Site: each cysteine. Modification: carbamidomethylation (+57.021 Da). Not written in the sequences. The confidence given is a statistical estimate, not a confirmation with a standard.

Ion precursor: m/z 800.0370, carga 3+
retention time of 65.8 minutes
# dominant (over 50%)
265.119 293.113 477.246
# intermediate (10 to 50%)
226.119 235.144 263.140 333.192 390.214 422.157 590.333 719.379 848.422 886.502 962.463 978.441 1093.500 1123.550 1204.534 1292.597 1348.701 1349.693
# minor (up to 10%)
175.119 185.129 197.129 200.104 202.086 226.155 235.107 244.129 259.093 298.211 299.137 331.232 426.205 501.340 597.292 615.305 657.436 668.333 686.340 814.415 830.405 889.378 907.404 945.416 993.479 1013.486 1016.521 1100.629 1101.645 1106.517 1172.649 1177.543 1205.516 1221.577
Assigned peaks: 200.10 -> int AQ | 244.13 -> int DK | 259.09 -> int EE | 265.12 -> a2 | 293.11 -> b2 | 333.19 -> y2 | 390.21 -> y3 | 422.16 -> b3 | 477.25 -> y4 | 590.33 -> y5 | 719.38 -> y6 | 830.41 -> y7-H2O | 848.42 -> y7 | 907.40 -> b7 | 945.42 -> y8-NH3 | 962.46 -> y8 | 978.44 -> b8 | 1093.50 -> y9 | 1106.52 -> b9 | 1177.54 -> b10 | 1204.53 -> y10-NH3 | 1221.58 -> y10 | 1292.60 -> y11
Suggested sequence: YEELDKEAQAQMNEELSGWK - very high, 99%
Modifications: none; Chemical formula: C103H156N26O38S; Precursor neutral mass: 2397.089 Da

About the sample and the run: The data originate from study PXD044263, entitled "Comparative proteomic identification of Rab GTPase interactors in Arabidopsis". Species of origin: Arabidopsis thaliana. Conditions of this sample: strain: Col-0; material: roots; treatment: naphthyl acetic acid; dose: 5 µM; time: 3 days after treatment (17 days growth); medium: 0.3x Murashige and Skoog, 1% sucrose, liquid; extract: anti-GFP co-immunoprecipitation of crosslinked microsomes. Proteolysis: trypsin. The data come from Q Exactive.